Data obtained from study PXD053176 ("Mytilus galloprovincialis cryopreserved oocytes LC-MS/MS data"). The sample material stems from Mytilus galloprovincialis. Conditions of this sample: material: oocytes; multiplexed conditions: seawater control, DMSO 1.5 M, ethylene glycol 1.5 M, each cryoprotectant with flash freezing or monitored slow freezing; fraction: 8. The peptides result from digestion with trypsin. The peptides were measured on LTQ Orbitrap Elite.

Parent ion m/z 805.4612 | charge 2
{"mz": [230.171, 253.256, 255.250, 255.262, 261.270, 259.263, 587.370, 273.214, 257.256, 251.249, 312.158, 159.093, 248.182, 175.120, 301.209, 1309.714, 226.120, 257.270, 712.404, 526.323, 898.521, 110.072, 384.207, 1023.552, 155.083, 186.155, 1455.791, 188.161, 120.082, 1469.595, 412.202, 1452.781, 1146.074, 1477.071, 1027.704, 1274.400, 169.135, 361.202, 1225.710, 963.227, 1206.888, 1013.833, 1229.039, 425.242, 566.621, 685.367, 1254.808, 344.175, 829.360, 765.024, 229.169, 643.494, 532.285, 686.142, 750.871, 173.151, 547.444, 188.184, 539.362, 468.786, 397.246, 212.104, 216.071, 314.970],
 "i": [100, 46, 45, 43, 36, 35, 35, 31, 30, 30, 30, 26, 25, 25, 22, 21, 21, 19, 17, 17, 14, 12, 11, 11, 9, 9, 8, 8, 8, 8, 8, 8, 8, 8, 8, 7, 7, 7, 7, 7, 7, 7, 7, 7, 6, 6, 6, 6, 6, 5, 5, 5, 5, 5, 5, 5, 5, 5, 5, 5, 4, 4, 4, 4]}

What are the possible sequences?
(+229.16)-APGAWPVDILWR, probability 0.99

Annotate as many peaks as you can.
{"159.093": "W immonium", "175.120": "y1", "226.120": "internal PGA", "230.171": "tag ion", "273.214": "a1", "301.209": "b1", "312.158": "internal PVD", "344.175": "y2-NH3", "361.202": "y2", "412.202": "internal PGAW", "425.242": "internal PVDI", "526.323": "b4", "587.370": "y4", "685.367": "y5-NH3", "712.404": "b5", "898.521": "y7", "1023.552": "b8", "1309.714": "y11"}

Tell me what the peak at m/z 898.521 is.
Identity of m/z 898.521: y7 - the last 7 residues (PVDILWR), charge 1+.

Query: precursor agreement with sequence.
Compared with the calculated m/z (805.4562), the error amounts to +6.2 ppm.